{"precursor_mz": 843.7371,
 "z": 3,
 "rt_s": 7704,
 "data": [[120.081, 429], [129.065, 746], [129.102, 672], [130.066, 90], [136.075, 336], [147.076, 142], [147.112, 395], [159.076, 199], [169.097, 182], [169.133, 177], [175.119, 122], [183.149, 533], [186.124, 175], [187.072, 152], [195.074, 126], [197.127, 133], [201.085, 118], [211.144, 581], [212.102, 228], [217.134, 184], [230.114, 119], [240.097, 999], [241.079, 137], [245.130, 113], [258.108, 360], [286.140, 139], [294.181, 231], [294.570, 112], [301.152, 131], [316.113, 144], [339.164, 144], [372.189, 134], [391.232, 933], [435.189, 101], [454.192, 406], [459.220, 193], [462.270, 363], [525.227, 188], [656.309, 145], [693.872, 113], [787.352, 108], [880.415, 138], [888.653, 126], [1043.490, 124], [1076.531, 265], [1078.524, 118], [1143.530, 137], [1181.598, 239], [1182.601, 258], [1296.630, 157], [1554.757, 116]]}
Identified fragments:
120.08,F immonium
129.07,int AG
129.10,y1-H2O
136.08,Y immonium
147.11,y1
159.08,int AS
169.10,int PA
186.12,int GK
187.07,int DA
201.09,int AE
230.11,a2
240.10,b2-H2O
241.08,b2-NH3
258.11,b2
286.14,int VDA
294.18,y2
301.15,int GKD
316.11,int DAE
339.16,b3-H2O
372.19,int AGKD
391.23,y3
435.19,int EFAS
454.19,b4-H2O
462.27,y4
525.23,b5-H2O
1181.60,y11
1182.60,y11 M+1
1296.63,y12
Interpretation: EQVDAEFASAGKDPATMGYVAPFK - 90%
Chemical formula: C113H169N27O37S
Monoisotopic mass: 2528.1893 Da
Precursor mass error: +0.1 ppm
Share of listed intensity explained: 68%
Bonds covered: 7 of 23
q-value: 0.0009
Protein: Glucose-6-phosphate isomerase (pgi, B4EYR8)
Location: 438-461
Organism: Proteus mirabilis
Order not fixed by the main ion series: E1-Q2, V3-K12, P14-V20

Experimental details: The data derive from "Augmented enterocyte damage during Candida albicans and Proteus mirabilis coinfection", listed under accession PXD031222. Species in the dataset: Candida albicans and Proteus mirabilis HI4320. Sample conditions: strain: HI4320; medium: KBM cell culture medium; treatment: none (unconditioned medium); time: 5 h. The digesting enzyme was trypsin. Analysis was carried out on Q Exactive HF.